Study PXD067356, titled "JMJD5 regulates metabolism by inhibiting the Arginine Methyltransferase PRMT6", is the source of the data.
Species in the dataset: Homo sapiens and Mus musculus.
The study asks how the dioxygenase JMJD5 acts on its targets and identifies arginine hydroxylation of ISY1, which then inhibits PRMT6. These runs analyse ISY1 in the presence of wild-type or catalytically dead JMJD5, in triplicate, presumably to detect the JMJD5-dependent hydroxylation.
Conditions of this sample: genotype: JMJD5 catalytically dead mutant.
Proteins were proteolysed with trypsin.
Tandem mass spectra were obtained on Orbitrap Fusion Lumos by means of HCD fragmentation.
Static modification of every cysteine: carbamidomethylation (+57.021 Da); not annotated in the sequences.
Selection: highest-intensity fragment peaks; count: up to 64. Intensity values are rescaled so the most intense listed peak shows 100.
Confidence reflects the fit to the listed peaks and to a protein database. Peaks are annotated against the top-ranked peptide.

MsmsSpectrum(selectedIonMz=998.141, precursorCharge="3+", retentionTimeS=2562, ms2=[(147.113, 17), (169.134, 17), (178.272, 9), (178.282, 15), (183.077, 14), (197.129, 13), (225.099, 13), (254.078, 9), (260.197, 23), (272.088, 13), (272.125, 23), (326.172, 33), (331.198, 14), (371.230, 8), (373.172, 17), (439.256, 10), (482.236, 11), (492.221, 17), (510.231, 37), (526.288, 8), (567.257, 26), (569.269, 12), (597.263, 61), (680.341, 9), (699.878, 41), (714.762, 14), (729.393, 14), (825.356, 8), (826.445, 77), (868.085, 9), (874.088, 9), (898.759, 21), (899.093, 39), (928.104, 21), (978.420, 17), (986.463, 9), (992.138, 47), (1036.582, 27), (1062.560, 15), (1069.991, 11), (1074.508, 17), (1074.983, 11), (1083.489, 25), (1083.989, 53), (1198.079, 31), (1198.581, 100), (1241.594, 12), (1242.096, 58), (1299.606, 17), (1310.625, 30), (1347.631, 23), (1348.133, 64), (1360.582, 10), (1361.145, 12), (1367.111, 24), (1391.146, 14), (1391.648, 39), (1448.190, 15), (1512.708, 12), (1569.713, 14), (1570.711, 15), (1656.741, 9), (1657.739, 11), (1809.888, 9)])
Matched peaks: none
ID: unidentified